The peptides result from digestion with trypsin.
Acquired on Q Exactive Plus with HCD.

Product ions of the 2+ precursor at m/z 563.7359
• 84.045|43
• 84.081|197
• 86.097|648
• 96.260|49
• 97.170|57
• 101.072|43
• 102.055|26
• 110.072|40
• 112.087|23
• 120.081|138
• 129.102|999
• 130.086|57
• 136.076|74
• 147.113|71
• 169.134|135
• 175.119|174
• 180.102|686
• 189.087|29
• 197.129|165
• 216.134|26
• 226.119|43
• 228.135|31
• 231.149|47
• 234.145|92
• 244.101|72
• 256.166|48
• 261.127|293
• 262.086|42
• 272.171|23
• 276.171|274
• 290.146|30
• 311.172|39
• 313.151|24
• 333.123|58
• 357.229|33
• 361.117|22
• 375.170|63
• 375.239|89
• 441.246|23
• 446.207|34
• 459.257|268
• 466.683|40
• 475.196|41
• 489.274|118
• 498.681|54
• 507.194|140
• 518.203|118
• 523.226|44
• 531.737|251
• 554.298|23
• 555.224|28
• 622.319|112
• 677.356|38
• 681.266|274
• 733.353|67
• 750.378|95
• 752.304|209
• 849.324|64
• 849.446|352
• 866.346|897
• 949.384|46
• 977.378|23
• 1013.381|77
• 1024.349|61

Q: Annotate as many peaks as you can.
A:
ion	m/z
y1 +R	175.119
y2 +D	290.146
y3 +C(nem)	518.203
y4 +Y	681.266
y5 +A	752.304
y6 +N	866.346
y7 +M(ox)	1013.381
y7 2+	507.194
b2 +LM(ox)	261.127
b3 +N	375.170
b4 +A	446.207
y6-NH3	849.324
y7-CH4SO	949.384
y7-CH4SO 2+	475.196
y7-NH3 2+	498.681
b2-CH4SO	197.129
b3-CH4SO	311.172
precursor-CH4SO 2+	531.737
precursor-NH3 2+	555.224
internal-M(ox)NA	333.123
immonium L/I	86.097
immonium R-NH3	112.087
immonium Y	136.076

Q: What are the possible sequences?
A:
1. LM(ox)NAYC(nem)DR	99%
Looks chimeric with: FKVQYPQSK, 2+, precursor 562.81. Ions: y1 147.113, y2 234.145, b2 276.171, b3 375.239, y4 459.257, y5 622.319, y6 750.378, y7 849.446